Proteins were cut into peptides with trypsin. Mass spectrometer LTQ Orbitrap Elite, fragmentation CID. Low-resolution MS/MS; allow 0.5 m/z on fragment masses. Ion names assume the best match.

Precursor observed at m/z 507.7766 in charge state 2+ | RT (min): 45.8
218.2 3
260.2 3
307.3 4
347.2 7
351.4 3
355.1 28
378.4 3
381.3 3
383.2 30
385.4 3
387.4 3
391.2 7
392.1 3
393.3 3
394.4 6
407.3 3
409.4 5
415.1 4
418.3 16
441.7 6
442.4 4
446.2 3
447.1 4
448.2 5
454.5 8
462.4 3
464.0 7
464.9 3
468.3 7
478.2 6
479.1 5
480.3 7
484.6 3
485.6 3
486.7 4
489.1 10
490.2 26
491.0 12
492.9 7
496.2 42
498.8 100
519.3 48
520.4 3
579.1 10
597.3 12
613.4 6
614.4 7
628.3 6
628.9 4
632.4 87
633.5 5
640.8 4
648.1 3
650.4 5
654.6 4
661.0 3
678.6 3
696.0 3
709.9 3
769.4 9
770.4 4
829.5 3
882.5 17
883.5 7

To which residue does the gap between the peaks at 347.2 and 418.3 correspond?
The residue matching the gap of 71.1 is alanine (A), residue mass 71.0.

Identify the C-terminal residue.
Lysine, written K.

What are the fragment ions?
498.8	precursor-H2O++
632.4	y6
519.3	y5
496.2	b5
383.2	b4
355.1	a4
418.3	y4
597.3	b6
769.4	a8
347.2	y3
468.3	a5
614.4	y6-H2O
478.2	b5-H2O
633.5	y6 13C
650.4	b7-H2O
520.4	y5 13C
218.2	y2

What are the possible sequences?
#1 [-17.0265]-QSAILTAEAK [99%]

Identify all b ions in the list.
b4, b5 and b6.

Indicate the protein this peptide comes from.
Protein modulating protease activity (qmcA, A0AAX3H0L9), residues 208 to 217; number of other genes with the same peptide: 3.

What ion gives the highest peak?
At m/z 498.8: precursor-H2O++, corresponding to the whole peptide after loss of water.